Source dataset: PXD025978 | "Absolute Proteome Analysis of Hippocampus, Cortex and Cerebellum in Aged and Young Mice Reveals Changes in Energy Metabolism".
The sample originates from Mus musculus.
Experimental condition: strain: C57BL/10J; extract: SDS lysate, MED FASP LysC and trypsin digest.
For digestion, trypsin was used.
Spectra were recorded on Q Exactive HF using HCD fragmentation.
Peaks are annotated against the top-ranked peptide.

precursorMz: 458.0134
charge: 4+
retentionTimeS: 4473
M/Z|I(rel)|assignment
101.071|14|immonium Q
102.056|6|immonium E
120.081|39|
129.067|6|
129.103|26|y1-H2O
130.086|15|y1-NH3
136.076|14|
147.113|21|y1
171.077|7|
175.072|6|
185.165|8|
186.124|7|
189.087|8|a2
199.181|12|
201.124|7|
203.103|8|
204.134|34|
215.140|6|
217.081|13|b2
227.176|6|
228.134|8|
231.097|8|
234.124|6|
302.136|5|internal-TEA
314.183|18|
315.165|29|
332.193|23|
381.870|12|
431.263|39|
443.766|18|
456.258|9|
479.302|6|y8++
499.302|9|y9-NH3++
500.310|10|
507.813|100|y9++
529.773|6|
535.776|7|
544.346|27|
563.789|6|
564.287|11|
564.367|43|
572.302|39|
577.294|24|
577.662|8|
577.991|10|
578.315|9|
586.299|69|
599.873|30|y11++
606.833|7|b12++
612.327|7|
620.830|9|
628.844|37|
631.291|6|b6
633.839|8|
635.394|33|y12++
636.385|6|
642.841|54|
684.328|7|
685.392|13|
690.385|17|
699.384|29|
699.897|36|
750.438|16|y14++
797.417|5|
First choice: TDITEAALGALRQSRVK - near certain
Mods: none
Formula: C77H137N25O26
Monoisotopic mass: 1828.0167 Da
Error: +4.3 ppm
Matched intensity: 28%
Bond coverage: 8 of 16
Source protein: NADPH:adrenodoxin oxidoreductase, mitochondrial (Fdxr, Q61578)
Organism: Mus musculus
Precursor neutral mass: 1828.024 Da
Residues whose order the peaks leave open: T1-D2, T4-E5, A7-L8, A10-R12, Q13-V16